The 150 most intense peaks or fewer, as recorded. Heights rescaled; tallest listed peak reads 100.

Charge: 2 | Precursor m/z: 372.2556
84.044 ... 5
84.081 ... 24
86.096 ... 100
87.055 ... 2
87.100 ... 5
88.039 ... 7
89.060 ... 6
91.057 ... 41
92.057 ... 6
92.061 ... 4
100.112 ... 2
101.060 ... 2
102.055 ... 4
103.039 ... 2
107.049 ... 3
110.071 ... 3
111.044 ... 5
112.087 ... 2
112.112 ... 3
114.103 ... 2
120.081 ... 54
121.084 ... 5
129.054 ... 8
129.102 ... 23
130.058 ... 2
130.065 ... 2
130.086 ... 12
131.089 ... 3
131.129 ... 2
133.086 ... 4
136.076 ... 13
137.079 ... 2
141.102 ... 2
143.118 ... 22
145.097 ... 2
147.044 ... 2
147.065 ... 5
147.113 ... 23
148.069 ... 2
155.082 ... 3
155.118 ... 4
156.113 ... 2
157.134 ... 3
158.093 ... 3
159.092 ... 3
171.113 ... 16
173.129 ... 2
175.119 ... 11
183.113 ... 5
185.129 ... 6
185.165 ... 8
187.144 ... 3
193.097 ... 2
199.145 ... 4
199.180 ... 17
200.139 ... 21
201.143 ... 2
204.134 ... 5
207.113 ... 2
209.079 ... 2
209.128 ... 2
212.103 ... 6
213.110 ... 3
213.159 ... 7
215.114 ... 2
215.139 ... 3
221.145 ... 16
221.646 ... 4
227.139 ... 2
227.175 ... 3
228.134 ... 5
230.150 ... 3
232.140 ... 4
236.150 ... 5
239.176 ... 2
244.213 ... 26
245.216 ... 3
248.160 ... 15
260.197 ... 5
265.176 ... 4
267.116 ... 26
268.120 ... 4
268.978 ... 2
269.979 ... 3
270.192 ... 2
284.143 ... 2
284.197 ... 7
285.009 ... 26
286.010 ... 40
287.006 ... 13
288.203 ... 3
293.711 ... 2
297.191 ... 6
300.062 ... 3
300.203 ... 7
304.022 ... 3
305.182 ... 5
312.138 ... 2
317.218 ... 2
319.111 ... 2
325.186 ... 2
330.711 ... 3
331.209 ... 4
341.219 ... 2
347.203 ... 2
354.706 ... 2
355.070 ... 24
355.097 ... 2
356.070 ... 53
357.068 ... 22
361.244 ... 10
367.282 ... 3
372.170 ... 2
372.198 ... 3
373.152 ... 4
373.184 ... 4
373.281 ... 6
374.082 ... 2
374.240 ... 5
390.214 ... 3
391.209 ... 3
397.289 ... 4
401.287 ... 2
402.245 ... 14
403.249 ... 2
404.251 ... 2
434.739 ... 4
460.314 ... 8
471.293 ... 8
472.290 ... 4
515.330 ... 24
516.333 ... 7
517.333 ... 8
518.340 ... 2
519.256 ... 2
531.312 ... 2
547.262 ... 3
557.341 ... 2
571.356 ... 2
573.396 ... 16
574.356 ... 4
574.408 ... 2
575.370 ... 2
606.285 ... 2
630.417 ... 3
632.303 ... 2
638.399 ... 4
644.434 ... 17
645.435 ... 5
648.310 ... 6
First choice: VAIVLTK (confident)
Modified residues: none
Chemical formula: C35H66N8O9
Calculated mass: 742.4953 Da
Share of listed intensity explained: 27%
Bonds covered: 6 of 6
Neutral mass: 742.497 Da
What each peak is: imm L/I at 86.096; imm K-NH3 at 84.081; y1 at 147.113; y1-H2O at 129.102; a2 at 143.118; y6 at 644.434; b2 at 171.113; y5 at 573.396; y2 at 248.160; y1-NH3 at 130.086; y3 at 361.244; y4 at 460.314; b3 at 284.197; imm L/I 13C at 87.100; y6 13C at 645.435; y2-H2O at 230.150; y1-NH3 13C at 131.089

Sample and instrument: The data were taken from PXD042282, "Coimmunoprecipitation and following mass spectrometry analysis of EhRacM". In terms of species, the sample is from Entamoeba histolytica HM-1:IMSS. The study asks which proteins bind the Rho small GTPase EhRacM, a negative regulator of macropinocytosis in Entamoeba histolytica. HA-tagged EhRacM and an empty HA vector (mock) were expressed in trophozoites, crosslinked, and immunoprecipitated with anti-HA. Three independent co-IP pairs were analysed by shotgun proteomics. Recorded for this sample: strain: HM-1:IMSS; material: trophozoites; genotype: empty vector (pEhEx-HA mock); treatment: DSP crosslinking; medium: BIS medium; extract: anti-HA co-immunoprecipitation eluate. The protease here was trypsin. Run on Orbitrap Fusion Lumos.